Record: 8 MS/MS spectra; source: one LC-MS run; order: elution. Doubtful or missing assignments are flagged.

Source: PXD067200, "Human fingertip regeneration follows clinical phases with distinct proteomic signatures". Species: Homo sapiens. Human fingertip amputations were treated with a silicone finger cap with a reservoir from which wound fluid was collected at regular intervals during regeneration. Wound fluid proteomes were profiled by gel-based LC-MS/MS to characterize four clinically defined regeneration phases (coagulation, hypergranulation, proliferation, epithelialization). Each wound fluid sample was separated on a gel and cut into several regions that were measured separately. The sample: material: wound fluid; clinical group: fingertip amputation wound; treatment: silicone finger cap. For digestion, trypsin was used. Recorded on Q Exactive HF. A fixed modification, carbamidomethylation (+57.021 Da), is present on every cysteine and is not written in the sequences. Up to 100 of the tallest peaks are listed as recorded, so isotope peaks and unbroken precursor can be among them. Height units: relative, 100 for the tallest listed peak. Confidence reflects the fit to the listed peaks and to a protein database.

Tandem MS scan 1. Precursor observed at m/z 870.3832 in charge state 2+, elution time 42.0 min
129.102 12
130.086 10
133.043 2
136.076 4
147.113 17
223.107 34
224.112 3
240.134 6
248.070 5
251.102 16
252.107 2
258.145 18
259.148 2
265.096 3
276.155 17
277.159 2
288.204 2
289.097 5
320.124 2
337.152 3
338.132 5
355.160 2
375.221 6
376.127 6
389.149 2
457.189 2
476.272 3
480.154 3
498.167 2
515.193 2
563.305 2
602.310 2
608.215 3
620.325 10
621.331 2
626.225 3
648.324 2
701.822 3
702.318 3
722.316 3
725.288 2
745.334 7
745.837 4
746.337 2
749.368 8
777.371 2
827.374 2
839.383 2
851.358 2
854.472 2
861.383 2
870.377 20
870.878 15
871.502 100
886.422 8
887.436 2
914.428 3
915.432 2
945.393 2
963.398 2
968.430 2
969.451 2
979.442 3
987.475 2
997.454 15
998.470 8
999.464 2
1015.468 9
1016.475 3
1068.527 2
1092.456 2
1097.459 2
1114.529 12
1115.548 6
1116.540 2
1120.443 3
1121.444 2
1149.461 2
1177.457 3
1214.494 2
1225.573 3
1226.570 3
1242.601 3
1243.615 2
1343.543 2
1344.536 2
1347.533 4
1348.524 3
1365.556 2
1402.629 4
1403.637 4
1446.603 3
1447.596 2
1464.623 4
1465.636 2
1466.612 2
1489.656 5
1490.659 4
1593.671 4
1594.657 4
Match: SYSCQVT(fo)HEGSTVEK
Reliability: fairly high, 85%
Also possible: anything else, very low, 15%
Calculated monoisotopic mass: 1738.7468 Da
Intensity explained: 66%
Matched peaks: 129.102 -> y1-H2O; 130.086 -> y1-NH3; 133.043 -> Imm-C(cam); 136.076 -> Imm-Y; 147.113 -> y1; 223.107 -> a2; 224.112 -> a2 13C; 248.070 -> internal-SC; 251.102 -> b2; 252.107 -> b2 13C; 258.145 -> y2-H2O; 259.148 -> y2-H2O 13C; 276.155 -> y2; 277.159 -> y2 13C; 289.097 -> internal-CQ; 320.124 -> b3-H2O; 338.132 -> b3; 375.221 -> y3; 376.127 -> internal-SCQ; 476.272 -> y4; 480.154 -> b4-H2O; 498.167 -> b4; 563.305 -> y5; 602.310 -> y6-H2O; 608.215 -> b5-H2O; 620.325 -> y6; 621.331 -> y6 13C; 626.225 -> b5; 701.822 -> y12^2+; 702.318 -> y12^2+ 13C; 725.288 -> b6; 745.334 -> y13^2+; 745.837 -> y13^2+ 13C; 746.337 -> y13^2+ 13C2; 749.368 -> y7; 861.383 -> p-H2O^2+; 870.377 -> p^2+; 870.878 -> p^2+ 13C; 886.422 -> y8; 997.454 -> y9-H2O; 1015.468 -> y9; 1016.475 -> y9 13C; 1114.529 -> y10; 1120.443 -> b9; 1121.444 -> b9 13C; 1149.461 -> a10; 1177.457 -> b10; 1225.573 -> y11-NH3; 1226.570 -> y11-NH3 13C; 1242.601 -> y11; 1243.615 -> y11 13C; 1347.533 -> b12-H2O; 1365.556 -> b12; 1402.629 -> y12; 1403.637 -> y12 13C; 1446.603 -> b13-H2O; 1447.596 -> b13-H2O 13C; 1464.623 -> b13; 1465.636 -> b13 13C; 1489.656 -> y13; 1490.659 -> y13 13C; 1593.671 -> b14

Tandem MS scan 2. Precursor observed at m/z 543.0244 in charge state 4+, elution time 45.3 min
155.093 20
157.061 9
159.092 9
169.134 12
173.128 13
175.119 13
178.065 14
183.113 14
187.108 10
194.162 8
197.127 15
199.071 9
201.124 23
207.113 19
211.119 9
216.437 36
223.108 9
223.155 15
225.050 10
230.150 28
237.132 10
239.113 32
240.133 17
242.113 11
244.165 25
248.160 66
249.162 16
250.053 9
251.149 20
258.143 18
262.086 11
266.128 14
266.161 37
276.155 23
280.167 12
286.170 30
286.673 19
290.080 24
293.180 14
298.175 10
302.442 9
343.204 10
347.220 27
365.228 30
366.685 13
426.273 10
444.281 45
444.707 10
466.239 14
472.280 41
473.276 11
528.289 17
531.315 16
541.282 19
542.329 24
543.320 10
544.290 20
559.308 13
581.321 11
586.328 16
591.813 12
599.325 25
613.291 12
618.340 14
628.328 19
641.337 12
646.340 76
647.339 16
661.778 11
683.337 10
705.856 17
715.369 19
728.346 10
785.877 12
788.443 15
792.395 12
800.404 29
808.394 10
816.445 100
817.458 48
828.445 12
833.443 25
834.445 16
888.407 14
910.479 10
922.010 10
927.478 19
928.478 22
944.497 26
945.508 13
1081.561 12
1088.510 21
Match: HKVYACEVTHQGLSS(fo)PVTK
Reliability: low, 50%
Also possible: HKVYACEVTHQGLS(fo)SPVTK, very low, 35%; anything else, very low, 15%
Matched peaks, assuming the first: 169.134 -> internal-PV-CO; 173.128 -> internal-VT-CO; 183.113 -> internal-VT-H2O; 197.127 -> internal-PV; 201.124 -> internal-VT; 211.119 -> internal-TH-CO; 230.150 -> y2-H2O; 239.113 -> internal-TH; 240.133 -> internal-GLS-H2O; 248.160 -> y2; 249.162 -> y2 13C; 258.143 -> internal-GLS; 262.086 -> internal-CE-CO; 266.161 -> b2; 280.167 -> internal-PVT-H2O; 290.080 -> internal-CE; 298.175 -> internal-PVT; 347.220 -> b3-H2O; 365.228 -> b3; 426.273 -> y4-H2O; 444.281 -> y4; 444.707 -> b7^2+; 466.239 -> internal-VTHQ; 528.289 -> b4; 541.282 -> y10^2+; 559.308 -> y5; 581.321 -> b5-H2O; 591.813 -> y11^2+; 599.325 -> b5; 613.291 -> b10^2+; 628.328 -> y6-H2O; 641.337 -> y12^2+; 646.340 -> y6; 647.339 -> y6 13C; 705.856 -> y13^2+; 785.877 -> y14^2+; 816.445 -> y8; 888.407 -> b7; 927.478 -> y9-NH3; 928.478 -> y9-NH3 13C; 944.497 -> y9; 945.508 -> y9 13C; 1081.561 -> y10; 1088.510 -> b9

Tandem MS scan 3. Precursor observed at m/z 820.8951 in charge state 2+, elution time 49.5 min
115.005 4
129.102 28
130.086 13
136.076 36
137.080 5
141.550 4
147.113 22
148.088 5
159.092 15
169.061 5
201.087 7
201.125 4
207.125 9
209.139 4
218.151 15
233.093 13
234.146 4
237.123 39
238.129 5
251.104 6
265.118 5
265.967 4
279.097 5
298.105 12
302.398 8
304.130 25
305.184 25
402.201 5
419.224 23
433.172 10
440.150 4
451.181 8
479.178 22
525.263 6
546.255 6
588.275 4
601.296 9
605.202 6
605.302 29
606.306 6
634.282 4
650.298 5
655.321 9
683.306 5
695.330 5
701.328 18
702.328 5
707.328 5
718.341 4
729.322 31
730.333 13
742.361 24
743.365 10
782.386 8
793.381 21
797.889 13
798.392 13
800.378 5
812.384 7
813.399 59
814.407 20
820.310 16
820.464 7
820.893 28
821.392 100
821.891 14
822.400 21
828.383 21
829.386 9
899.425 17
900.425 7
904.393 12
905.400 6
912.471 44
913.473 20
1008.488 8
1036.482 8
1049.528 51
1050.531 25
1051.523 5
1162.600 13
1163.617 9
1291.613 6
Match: (fo)-YSAELHVAHWNSAK
Reliability: very low, 20%
Also possible: YS(fo)AELHVAHWNSAK, very low, 15%; anything else, medium, 65%
Matched peaks, assuming the first: 129.102 -> y1-H2O; 130.086 -> y1-NH3; 136.076 -> Imm-Y; 137.080 -> Imm-Y 13C; 147.113 -> y1; 159.092 -> Imm-W; 201.087 -> internal-AE; 201.125 -> y2-NH3; 218.151 -> y2; 251.104 -> a2; 279.097 -> b2; 305.184 -> y3; 402.201 -> y4-NH3; 419.224 -> y4; 451.181 -> a4; 479.178 -> b4; 525.263 -> y9^2+; 588.275 -> y5-NH3; 605.302 -> y5; 606.306 -> y5 13C; 701.328 -> a6; 702.328 -> a6 13C; 729.322 -> b6; 742.361 -> y6; 743.365 -> y6 13C; 812.384 -> p-NH3^2+; 813.399 -> y7; 814.407 -> y7 13C; 820.893 -> p^2+; 828.383 -> b7; 829.386 -> b7 13C; 899.425 -> b8; 900.425 -> b8 13C; 912.471 -> y8; 913.473 -> y8 13C; 1008.488 -> a9; 1036.482 -> b9; 1049.528 -> y9; 1050.531 -> y9 13C; 1162.600 -> y10

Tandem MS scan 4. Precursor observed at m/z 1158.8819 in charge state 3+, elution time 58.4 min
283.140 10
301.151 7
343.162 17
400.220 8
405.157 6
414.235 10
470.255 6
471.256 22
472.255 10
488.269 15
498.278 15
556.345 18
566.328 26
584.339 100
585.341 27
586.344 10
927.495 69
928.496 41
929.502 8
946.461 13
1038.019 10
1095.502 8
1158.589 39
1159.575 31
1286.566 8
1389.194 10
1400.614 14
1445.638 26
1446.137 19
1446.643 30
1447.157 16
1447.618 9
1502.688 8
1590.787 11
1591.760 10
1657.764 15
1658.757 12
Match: AVGDKLPECEADDGCPK(ac)PPEIAHGYVEHSVR
Reliability: very low, 35%
Also possible: anything else, medium, 65%
Matched peaks: 301.151 -> internal-GDK; 343.162 -> b4; 400.220 -> internal-VGDK; 414.235 -> internal-GDKL; 471.256 -> b5; 472.255 -> b5 13C; 498.278 -> y4; 556.345 -> a6; 566.328 -> b6-H2O; 584.339 -> b6; 585.341 -> b6 13C; 586.344 -> b6 13C2; 946.461 -> y8; 1038.019 -> y18^2+; 1095.502 -> y19^2+; 1400.614 -> b13; 1502.688 -> y26^2+; 1590.787 -> y14

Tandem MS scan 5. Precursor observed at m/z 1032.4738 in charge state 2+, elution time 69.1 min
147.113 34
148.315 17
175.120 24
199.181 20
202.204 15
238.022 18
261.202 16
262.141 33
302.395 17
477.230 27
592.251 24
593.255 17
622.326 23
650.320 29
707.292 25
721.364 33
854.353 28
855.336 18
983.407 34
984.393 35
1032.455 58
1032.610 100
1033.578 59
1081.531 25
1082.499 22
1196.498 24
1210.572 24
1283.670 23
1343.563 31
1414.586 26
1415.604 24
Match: ILNN(deam)GHAFNVEFDDSQDK
Reliability: fairly high, 90%
Also possible: ILN(deam)NGHAFNVEFDDSQDK, very low, 10%
Calculated monoisotopic mass: 2062.9232 Da
Intensity explained: 51%
Protein match: Carbonic anhydrase 2 (CA2, P00918)
Residues: 59-76
Matched peaks, assuming the first: 147.113 -> y1; 199.181 -> a2; 262.141 -> y2; 477.230 -> y4; 592.251 -> y5; 593.255 -> y5 13C; 622.326 -> a6; 650.320 -> b6; 707.292 -> y6; 721.364 -> b7; 854.353 -> y7; 983.407 -> y8; 1081.531 -> b10; 1196.498 -> y10; 1210.572 -> b11; 1343.563 -> y11; 1414.586 -> y12

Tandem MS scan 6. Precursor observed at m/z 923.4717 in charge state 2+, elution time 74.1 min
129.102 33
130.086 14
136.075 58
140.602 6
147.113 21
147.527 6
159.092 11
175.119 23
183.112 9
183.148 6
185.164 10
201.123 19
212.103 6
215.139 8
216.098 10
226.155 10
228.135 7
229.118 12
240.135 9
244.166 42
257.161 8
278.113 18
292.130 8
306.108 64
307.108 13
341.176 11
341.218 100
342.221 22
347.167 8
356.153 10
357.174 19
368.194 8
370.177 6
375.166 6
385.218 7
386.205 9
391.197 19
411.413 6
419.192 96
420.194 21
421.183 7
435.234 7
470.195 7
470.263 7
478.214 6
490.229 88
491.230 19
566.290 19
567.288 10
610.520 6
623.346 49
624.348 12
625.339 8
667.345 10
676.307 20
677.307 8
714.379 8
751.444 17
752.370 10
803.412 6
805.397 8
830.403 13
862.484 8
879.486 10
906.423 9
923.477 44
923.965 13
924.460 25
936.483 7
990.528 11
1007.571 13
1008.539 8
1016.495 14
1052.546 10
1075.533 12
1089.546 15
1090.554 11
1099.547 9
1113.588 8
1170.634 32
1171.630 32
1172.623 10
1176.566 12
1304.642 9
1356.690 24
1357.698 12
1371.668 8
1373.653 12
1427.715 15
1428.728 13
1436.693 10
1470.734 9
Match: (fo)-NYLAWYQQKPGQPPK
Reliability: fairly high, 90%
Calculated monoisotopic mass: 1844.9210 Da
Intensity explained: 62%
Protein match: Immunoglobulin kappa variable 4-1 (IGKV4-1, P06312)
Residues: 57-71
Matched peaks: 129.102 -> y1-H2O; 130.086 -> y1-NH3; 136.075 -> Imm-Y; 147.113 -> y1; 159.092 -> Imm-W; 226.155 -> y2-H2O; 244.166 -> y2; 257.161 -> internal-QK; 278.113 -> a2; 292.130 -> internal-YQ; 306.108 -> b2; 307.108 -> b2 13C; 341.218 -> y3; 342.221 -> y3 13C; 385.218 -> internal-QQK; 391.197 -> a3; 419.192 -> b3; 420.194 -> b3 13C; 421.183 -> internal-AWY; 490.229 -> b4; 491.230 -> b4 13C; 623.346 -> y6; 624.348 -> y6 13C; 676.307 -> b5; 677.307 -> b5 13C; 714.379 -> y12^2+; 751.444 -> y7; 862.484 -> y8-NH3; 879.486 -> y8; 990.528 -> y9-NH3; 1007.571 -> y9; 1170.634 -> y10; 1171.630 -> y10 13C; 1356.690 -> y11; 1357.698 -> y11 13C; 1427.715 -> y12; 1428.728 -> y12 13C

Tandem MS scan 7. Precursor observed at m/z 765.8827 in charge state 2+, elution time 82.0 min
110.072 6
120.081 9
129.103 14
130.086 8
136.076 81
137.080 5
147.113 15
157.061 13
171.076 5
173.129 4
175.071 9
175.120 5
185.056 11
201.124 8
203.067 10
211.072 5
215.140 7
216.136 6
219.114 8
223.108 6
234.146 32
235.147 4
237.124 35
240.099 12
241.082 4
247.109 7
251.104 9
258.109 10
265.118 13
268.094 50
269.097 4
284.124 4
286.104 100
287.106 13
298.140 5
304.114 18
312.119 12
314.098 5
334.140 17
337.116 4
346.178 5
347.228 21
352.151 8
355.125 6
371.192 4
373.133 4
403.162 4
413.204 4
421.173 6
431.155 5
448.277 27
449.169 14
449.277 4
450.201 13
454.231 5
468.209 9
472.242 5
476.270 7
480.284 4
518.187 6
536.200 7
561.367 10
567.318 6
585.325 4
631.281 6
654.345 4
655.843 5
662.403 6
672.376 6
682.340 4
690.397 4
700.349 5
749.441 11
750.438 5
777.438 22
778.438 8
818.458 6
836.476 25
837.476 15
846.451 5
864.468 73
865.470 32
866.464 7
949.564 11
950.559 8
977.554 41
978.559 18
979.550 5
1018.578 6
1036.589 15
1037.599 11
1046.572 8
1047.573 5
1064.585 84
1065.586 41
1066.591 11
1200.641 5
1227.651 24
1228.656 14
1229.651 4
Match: DSTYSLSS(fo)TLTLSK
Reliability: low, 45%
Also possible: DSTYSLSST(fo)LTLSK, very low, 30%; DSTYSLS(fo)STLTLSK, very low, 15%
Matched peaks, assuming the first: 129.103 -> y1-H2O; 130.086 -> y1-NH3; 136.076 -> Imm-Y; 137.080 -> Imm-Y 13C; 147.113 -> y1; 173.129 -> internal-SL-CO; 175.071 -> a2; 185.056 -> b2-H2O; 201.124 -> internal-SL; 203.067 -> b2; 215.140 -> internal-TL; 216.136 -> y2-H2O; 223.108 -> internal-YS-CO; 234.146 -> y2; 235.147 -> y2 13C; 237.124 -> internal-TY-CO; 247.109 -> internal-TY-H2O; 251.104 -> internal-YS; 265.118 -> internal-TY; 286.104 -> b3-H2O; 287.106 -> b3-H2O 13C; 304.114 -> b3; 334.140 -> internal-STY-H2O; 347.228 -> y3; 352.151 -> internal-STY; 448.277 -> y4; 449.169 -> b4-H2O; 449.277 -> y4 13C; 536.200 -> b5-H2O; 561.367 -> y5; 655.843 -> y12-H2O^2+; 662.403 -> y6; 777.438 -> y7; 778.438 -> y7 13C; 846.451 -> y8-H2O; 864.468 -> y8; 865.470 -> y8 13C; 977.554 -> y9; 978.559 -> y9 13C; 1046.572 -> y10-H2O; 1047.573 -> y10-H2O 13C; 1064.585 -> y10; 1065.586 -> y10 13C; 1066.591 -> y10 13C2; 1227.651 -> y11; 1228.656 -> y11 13C; 1229.651 -> y11 13C2

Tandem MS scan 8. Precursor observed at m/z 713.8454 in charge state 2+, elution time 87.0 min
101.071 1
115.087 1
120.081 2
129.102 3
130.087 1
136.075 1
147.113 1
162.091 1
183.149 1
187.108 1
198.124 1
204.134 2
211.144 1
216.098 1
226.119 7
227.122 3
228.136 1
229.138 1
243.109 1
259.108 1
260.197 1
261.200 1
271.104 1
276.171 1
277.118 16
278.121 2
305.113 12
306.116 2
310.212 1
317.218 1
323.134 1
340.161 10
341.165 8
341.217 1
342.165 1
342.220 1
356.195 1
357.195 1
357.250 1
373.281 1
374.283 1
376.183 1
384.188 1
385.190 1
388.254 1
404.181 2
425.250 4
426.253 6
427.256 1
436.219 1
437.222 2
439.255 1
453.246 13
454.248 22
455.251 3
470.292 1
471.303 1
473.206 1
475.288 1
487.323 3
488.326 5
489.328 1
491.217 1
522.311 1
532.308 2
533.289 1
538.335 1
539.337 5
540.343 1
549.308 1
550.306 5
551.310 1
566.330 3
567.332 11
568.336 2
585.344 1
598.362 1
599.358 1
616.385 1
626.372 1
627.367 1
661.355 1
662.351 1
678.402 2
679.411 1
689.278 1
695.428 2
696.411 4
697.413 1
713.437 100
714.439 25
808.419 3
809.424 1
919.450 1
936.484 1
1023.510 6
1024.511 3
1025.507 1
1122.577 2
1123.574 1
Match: (+26)-DYVSQFEGSALGK
Reliability: medium, 75%
Also possible: anything else, very low, 25%
Matched peaks: 101.071 -> Imm-Q; 120.081 -> Imm-F; 129.102 -> y1-H2O; 130.087 -> y1-NH3; 136.075 -> Imm-Y; 147.113 -> y1; 187.108 -> y2-NH3; 204.134 -> y2; 216.098 -> internal-GSA; 277.118 -> a2; 278.121 -> a2 13C; 305.113 -> b2; 306.116 -> b2 13C; 317.218 -> y3; 376.183 -> a3; 388.254 -> y4; 404.181 -> b3; 473.206 -> b4-H2O; 475.288 -> y5; 491.217 -> b4; 532.308 -> y6; 661.355 -> y7; 808.419 -> y8; 809.424 -> y8 13C; 919.450 -> y9-NH3; 936.484 -> y9; 1023.510 -> y10; 1024.511 -> y10 13C; 1025.507 -> y10 13C2; 1122.577 -> y11; 1123.574 -> y11 13C